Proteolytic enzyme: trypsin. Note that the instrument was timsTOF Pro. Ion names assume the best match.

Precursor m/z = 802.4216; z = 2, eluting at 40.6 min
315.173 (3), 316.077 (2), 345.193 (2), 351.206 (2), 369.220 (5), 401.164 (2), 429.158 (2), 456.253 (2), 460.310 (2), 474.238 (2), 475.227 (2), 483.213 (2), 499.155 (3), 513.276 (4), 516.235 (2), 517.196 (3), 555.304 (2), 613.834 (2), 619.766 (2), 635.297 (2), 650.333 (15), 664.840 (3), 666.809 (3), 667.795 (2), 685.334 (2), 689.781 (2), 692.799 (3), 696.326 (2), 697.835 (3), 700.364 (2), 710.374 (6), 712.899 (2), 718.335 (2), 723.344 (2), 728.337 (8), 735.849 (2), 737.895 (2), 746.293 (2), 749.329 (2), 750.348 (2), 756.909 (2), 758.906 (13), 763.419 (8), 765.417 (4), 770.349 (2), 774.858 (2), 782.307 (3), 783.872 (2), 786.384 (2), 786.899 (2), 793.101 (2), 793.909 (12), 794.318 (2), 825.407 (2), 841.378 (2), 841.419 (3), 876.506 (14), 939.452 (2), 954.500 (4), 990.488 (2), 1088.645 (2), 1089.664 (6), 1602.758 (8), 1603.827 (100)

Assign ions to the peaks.
369.220 is y3; 456.253 is y4; 499.155 is b5-NH3; 513.276 is y5; 650.333 is y6; 710.374 is y13²⁺; 728.337 is b7; 758.906 is y14²⁺; 763.419 is y7; 793.909 is prec-NH3²⁺; 841.419 is b8; 876.506 is y8; 954.500 is b9; 1088.645 is y10; 1603.827 is prec

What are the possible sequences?
SPGNC(+57.02)IVLLHGSPPR
Confidence in the match: near certain